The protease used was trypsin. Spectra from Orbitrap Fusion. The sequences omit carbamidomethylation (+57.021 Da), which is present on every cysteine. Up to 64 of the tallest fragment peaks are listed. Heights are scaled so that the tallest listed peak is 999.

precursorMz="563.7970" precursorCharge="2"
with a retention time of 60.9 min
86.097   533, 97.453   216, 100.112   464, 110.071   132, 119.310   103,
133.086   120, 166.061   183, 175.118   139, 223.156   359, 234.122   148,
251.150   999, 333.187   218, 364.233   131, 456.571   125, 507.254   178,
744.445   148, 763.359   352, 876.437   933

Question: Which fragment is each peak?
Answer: immonium L/I 86.097, immonium H 110.071, y(1) 175.118, a(2) 223.156, b(2) 251.150, y(3) 333.187, b(3) 364.233, y(9)^2 507.254, y(7) 763.359, y(8) 876.437

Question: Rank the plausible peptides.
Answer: LHLSDLDASR
Estimated confidence: near certain, 99%

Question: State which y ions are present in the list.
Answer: y1, y3, y7, y8 and y9.

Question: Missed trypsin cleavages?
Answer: Missed sites: 0.

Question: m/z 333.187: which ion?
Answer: The peak at m/z 333.187 is assigned to y(3), which represents the last 3 residues (ASR), charge 1+.

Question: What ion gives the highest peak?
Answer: Peak at m/z 251.150, assigned b(2): the first 2 residues (LH), charge 1+.